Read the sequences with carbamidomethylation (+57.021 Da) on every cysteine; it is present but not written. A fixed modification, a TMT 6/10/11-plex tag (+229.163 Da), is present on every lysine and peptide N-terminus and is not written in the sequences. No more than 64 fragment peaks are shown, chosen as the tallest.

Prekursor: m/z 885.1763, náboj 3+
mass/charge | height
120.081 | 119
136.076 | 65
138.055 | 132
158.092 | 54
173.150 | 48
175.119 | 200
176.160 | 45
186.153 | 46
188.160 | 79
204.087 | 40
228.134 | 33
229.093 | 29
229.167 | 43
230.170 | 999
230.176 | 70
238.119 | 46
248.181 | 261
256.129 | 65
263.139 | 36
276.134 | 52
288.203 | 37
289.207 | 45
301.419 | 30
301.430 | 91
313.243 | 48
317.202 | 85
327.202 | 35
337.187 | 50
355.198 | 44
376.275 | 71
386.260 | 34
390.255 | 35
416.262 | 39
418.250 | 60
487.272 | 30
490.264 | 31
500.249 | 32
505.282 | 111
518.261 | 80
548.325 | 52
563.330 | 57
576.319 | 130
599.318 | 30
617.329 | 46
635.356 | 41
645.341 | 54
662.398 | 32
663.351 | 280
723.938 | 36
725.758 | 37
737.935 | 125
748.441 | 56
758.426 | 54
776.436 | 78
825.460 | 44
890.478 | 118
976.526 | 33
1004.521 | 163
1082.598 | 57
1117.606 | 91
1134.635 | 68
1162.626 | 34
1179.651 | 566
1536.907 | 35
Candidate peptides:
#1 STSASINNLKPGTVYVFQIR: very strong
Mods: only the fixed ones
Theoretical neutral mass: 2652.5005 Da
Precursor error: +2.5 ppm
Matched intensity: 76%
Cleavages seen: 17 of 19
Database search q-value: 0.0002
Protein match: Ephrin type-A receptor 7 (Epha7, Q61772)
Protein positions: 497-516
Residues the ladder does not order: G12-V14
Identified fragments: 175.119: y1+ +R, 288.203: y2+ +I, 416.262: y3+ +Q, 563.330: y4+ +F, 662.398: y5+ +V, 825.460: y6+ +Y, 1082.598: y9+ +GTV, 1179.651: y10+ +P, 1536.907: y11+ +K, 317.202: b1+ +S, 418.250: b2+ +T, 505.282: b3+ +S, 576.319: b4+ +A, 663.351: b5+ +S, 776.436: b6+ +I, 890.478: b7+ +N, 1004.521: b8+ +N, 1117.606: b9+ +L, 737.935: b10++ +K, 158.092: y1-NH3+, 1162.626: y10-NH3+, 487.272: b3-H2O+, 645.341: b5-H2O+, 758.426: b6-H2O+, 289.207: a1+, 390.255: a2+, 548.325: a4+, 635.356: a5+, 748.441: a6+, 976.526: a8+, 228.134: int IN, 229.093: int NN, 238.119: int PGT-H2O, 256.129: int PGT, 263.139: int VY, 276.134: int FQ, 355.198: int PGTV, 518.261: int PGTVY, 617.329: int PGTVYV, 120.081: imm F, 136.076: imm Y, 230.170: whole tag

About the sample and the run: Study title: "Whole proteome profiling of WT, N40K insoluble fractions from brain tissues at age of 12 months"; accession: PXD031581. Sample: Mus musculus. Experimental condition: run type: fraction series; material: hippocampus; time: 12 months of age; extract: RIPA-insoluble fraction (8 M urea, 2% SDS); tmt mix: wild type and N40K transgenic; fraction: 30. Proteins were subjected to digestion with trypsin. Which instrument and fragmentation? Q Exactive HF and HCD.